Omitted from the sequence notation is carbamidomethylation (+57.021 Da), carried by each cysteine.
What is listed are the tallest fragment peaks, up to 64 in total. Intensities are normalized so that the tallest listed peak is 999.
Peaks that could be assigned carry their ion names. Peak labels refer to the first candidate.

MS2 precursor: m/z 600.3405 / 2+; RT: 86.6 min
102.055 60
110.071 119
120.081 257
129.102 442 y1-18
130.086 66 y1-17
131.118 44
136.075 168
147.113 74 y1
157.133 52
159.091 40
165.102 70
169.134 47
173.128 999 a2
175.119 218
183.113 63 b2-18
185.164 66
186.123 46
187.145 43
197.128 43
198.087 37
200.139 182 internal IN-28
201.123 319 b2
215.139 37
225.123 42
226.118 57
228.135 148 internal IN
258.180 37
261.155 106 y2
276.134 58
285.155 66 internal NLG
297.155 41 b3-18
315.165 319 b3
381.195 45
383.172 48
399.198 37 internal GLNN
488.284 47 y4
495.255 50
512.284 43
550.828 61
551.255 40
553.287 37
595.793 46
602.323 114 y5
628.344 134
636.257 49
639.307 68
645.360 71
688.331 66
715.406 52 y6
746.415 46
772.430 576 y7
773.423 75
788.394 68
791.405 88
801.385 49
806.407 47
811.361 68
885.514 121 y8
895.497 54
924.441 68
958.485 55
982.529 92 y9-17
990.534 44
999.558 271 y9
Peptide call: SINLGLNNLNK
How sure: near certain, 99%
Modifications: none; Elemental formula: C51H90N16O17; Theoretical neutral mass: 1198.6670 Da; Precursor mass error: -0.4 ppm; Protein match: Toll-like receptor 3 (Tlr3, Q99MB1); Residues: 591-601; Precursor neutral mass: 1198.666 Da; Residues whose order the peaks leave open: S1-I2, N8-L9

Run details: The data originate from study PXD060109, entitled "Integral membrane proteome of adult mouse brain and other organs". In terms of species, the sample is from Mus musculus. The digestion used trypsin.